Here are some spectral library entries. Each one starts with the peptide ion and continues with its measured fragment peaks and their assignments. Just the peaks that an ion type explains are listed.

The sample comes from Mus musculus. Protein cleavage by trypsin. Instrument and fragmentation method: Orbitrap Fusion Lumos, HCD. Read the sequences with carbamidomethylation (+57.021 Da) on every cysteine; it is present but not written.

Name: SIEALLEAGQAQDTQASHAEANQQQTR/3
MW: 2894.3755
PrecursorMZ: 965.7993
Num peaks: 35
173.129 513 a2+
201.123 466 b2+
314.171 316 int IEA
330.165 437 b3+
383.191 418 b4-H2O+
401.203 844 b4+
496.280 391 b5-H2O+
514.289 317 b5+
609.360 164 b6-H2O+
627.370 182 b6+
774.381 188 y6+
785.366 242 y14++
842.889 147 y15++
843.388 171 y15++ isotope
845.424 298 y7+
898.407 198 y16-NH3++
906.900 227 y16++
942.439 346 y17++
974.462 371 y8+
1006.455 134 y18++
1026.459 146 y19-NH3++
1034.971 999 y19++
1045.497 440 y9+
1061.987 166 y20-NH3++
1070.493 802 y20++
1126.011 284 y21-H2O++
1126.514 428 y21-NH3++
1135.021 751 y21++
1182.560 375 y10+
1191.557 913 y22++
1248.106 145 y23++
1248.602 261 y23++ isotope
1269.596 465 y11+
1340.637 321 y12+
1569.736 140 y14+
Assignment confidence: very high, 99%

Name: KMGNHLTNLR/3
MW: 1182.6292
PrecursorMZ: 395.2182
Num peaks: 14
175.119 239 y1+
276.124 98 b5-NH3++
377.223 192 y6++
402.246 160 y3+
414.180 130 b4-NH3+
454.241 117 y8-NH3++
462.754 116 y8++
503.294 999 y4+
519.269 78 y9-H2O++
519.763 189 y9-NH3++
528.275 281 y9++
568.266 181 b5+
616.378 533 y5+
753.440 102 y6+
Assignment confidence: very high, 99%